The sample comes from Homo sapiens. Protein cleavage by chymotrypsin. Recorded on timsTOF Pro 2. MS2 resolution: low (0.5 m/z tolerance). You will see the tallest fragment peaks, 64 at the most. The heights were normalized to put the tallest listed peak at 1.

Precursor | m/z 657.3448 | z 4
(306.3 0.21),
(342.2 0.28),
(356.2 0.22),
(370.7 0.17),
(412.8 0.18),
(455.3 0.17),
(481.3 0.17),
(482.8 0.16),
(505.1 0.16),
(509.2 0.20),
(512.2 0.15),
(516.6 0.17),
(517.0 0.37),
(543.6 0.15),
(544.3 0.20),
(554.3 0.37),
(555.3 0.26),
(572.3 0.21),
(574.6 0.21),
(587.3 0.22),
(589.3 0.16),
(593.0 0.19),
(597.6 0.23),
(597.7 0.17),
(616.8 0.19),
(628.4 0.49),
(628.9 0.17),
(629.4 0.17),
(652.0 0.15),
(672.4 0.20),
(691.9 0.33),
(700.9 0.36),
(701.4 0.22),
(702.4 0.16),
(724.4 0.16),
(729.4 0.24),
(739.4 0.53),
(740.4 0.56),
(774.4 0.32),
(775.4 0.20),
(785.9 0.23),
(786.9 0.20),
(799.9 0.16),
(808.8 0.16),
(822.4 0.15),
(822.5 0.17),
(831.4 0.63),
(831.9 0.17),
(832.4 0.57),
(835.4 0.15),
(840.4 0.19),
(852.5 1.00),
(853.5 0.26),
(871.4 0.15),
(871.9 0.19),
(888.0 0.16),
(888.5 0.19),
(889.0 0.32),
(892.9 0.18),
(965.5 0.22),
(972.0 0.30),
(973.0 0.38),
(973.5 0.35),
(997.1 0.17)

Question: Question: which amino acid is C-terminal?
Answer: W, tryptophan.

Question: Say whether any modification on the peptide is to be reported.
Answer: None.

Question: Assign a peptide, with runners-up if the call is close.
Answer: KGDGPVQGIINFEQKESNGPVKVW (prob. 99%)

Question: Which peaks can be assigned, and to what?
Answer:
| m/z | ion |
|---|---|
| 852.5 | b9 |
| 831.4 | y14++ |
| 739.4 | b8 |
| 628.4 | y5 |
| 973.0 | y17++ |
| 517.0 | y13+++ |
| 554.3 | b6 |
| 700.9 | y12++ |
| 691.9 | y18+++ or y12-H2O++ |
| 774.4 | y13++ |
| 972.0 | b18++ |
| 853.5 | b9 isotope |
| 965.5 | b10 |
| 572.3 | y10++ |
| 888.5 | y15++ |
| 455.3 | b5 |
| 871.4 | b16++ |
| 835.4 | b9-NH3 |